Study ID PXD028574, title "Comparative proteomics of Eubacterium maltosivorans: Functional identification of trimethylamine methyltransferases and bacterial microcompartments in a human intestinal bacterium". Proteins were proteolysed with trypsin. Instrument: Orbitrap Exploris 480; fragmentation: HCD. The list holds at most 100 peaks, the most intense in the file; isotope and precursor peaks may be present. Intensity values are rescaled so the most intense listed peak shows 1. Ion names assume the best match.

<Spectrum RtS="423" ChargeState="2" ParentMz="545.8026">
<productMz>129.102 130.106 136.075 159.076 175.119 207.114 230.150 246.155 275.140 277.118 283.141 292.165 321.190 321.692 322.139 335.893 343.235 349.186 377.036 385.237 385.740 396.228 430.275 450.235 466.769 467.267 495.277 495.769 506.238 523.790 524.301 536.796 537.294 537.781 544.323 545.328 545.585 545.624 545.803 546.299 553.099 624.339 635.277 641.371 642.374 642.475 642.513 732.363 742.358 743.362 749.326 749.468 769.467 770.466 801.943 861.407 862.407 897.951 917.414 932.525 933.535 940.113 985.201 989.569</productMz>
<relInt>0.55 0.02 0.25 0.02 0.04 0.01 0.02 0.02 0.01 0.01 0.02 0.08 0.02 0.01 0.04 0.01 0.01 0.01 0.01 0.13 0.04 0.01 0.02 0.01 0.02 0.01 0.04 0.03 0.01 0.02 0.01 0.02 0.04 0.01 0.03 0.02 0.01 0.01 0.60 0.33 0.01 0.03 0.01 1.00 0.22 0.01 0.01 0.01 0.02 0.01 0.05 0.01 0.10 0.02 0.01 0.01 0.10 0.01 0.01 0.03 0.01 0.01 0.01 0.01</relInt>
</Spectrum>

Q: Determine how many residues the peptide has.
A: Number of residues: 10.

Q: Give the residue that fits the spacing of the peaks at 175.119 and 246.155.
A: Spacing 71.036 -> alanine (A), residue mass 71.037.

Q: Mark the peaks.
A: 175.119 -> y1 | 246.155 -> y2 | 430.275 -> y4 | 641.371 -> y6 | 321.190 -> y6²⁺ | 769.467 -> y7 | 385.237 -> y7²⁺ | 932.525 -> y8 | 466.769 -> y8²⁺ | 495.277 -> y9²⁺ | 159.076 -> b2 | 322.139 -> b3 | 450.235 -> b4 | 732.363 -> b7 | 624.339 -> y6-NH3 | 536.796 -> precursor-H2O²⁺ | 537.294 -> precursor-NH3²⁺ | 545.803 -> precursor²⁺ | 283.141 -> internal-PNA | 292.165 -> internal-YK | 349.186 -> internal-GYK | 136.075 -> imm. Y | 321.692 -> y6²⁺+i | 385.740 -> y7²⁺+i | 467.267 -> y8²⁺+i | 642.374 -> y6+i | 770.466 -> y7+i | 933.535 -> y8+i

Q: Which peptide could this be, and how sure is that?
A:
#1 TGYKPNAIAR 99%
Probably co-isolated: TKLNEMAER, charge 2, m/z 546.28; its peaks: 230.150 -> b2 | 343.235 -> b3 | 506.238 -> y4 | 635.277 -> y5 | 749.326 -> y6 | 862.407 -> y7